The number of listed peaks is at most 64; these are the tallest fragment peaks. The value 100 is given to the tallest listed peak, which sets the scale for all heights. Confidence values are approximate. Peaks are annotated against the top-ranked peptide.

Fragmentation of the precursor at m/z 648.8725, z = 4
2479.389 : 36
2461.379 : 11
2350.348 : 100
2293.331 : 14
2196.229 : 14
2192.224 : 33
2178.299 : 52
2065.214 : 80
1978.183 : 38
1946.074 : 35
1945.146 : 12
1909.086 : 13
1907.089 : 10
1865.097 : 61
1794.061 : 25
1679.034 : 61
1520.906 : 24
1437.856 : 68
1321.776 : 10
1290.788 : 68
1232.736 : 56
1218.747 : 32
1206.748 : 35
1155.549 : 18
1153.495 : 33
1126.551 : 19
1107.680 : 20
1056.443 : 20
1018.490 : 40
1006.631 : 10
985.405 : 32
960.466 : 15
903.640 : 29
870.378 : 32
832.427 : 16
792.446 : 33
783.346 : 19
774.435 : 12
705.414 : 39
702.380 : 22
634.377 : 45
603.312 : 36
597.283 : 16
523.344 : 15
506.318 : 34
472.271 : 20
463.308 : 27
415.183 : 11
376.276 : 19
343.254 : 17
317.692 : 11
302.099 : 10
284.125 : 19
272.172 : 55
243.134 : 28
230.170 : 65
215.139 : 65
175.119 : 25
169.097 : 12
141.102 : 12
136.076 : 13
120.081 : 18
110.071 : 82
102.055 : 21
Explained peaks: 102.055 is E immonium; 215.139 is a2; 230.170 is tag ion; 243.134 is b2; 302.099 is int EGD; 376.276 is y1; 415.183 is b4; 463.308 is y2; 597.283 is b6-H2O; 1006.631 is y5; 1107.680 is y6; 1206.748 is y7; 1321.776 is y8; 1679.034 is y9; 1794.061 is y10; 1865.097 is y11; 1978.183 is y12; 2065.214 is y13; 2178.299 is y14; 2293.331 is y15; 2350.348 is y16; 2461.379 is y17-H2O; 2479.389 is y17
First choice: LEGDLSLADK(tmt)DVTAK(tmt)DSK(tmt)
Match probability: 0.99
Mods: a TMT 6/10/11-plex tag on K10, a TMT 6/10/11-plex tag on K15 and a TMT 6/10/11-plex tag on K18
Chemical formula: C104[13C]12H197N24[15N]3O38
Intensity explained: 41%
Backbone bonds with an ion: 15 of 17

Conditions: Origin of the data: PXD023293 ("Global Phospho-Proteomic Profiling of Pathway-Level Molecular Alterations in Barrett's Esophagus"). Species sampled: Homo sapiens. Experimental condition: material: esophageal biopsy; multiplexed: Barrett's esophagus, paired adjacent normal and non-Barrett's control biopsies. Protease used: trypsin. Instrument | Q Exactive HF-X. Charge deconvolution was applied to those fragments whose charge was readable.